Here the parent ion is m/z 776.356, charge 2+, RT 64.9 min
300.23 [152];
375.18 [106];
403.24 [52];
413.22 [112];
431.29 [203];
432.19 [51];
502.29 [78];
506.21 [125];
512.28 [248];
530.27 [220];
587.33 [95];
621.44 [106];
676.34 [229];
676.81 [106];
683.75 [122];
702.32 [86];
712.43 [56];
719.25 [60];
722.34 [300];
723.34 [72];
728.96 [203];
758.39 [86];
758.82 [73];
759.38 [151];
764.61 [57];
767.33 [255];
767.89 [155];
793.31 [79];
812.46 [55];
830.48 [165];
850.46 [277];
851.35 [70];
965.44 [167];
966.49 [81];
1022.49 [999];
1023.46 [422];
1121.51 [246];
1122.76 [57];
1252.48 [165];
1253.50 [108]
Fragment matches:
m/z 375.18: y3 +EAR
m/z 506.21: y4 +M
m/z 621.44: y5 +D
m/z 722.34: y6 +T
m/z 793.31: y7 +A
m/z 850.46: y8 +G
m/z 965.44: y9 +D
m/z 1022.49: y10 +G
m/z 1121.51: y11 +V
m/z 1252.48: y12 +M
m/z 676.34: y13(2+) +V
m/z 300.23: b3 +TVV
m/z 431.29: b4 +M
m/z 530.27: b5 +V
m/z 587.33: b6 +G
m/z 702.32: b7 +D
m/z 759.38: b8 +G
m/z 830.48: b9 +A
m/z 413.22: b4-H2O
m/z 512.28: b5-H2O
m/z 812.46: b9-H2O
m/z 403.24: a4
m/z 502.29: a5
m/z 767.33: p-H2O(2+)
m/z 432.19: b4 M+1
m/z 723.34: y6 M+1
m/z 851.35: y8 M+1
m/z 966.49: y9 M+1
m/z 1023.46: y10 M+1
m/z 1253.50: y12 M+1
Ranking:
#1 TVVMVGDGATDMEAR, probability 99%
Mods: none
Elemental formula: C62H106N18O24S2
Bond coverage: 11 of 14
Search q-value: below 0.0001
Protein: phosphoserine phosphatase (AB1Y20_007486, A0AB34IX60)
Location: 201-215
Protein's organism: Prymnesium parvum
Observed mass: 1550.697 Da
Stretches of unproven order: T1-V2, E13-R15

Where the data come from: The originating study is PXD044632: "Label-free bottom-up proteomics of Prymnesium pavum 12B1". The sample was prepared from Prymnesium parvum. Peptides were produced with trypsin as the protease. Note that the data were acquired on Orbitrap Fusion with CID fragmentation. Fragment tolerance: 0.5 m/z.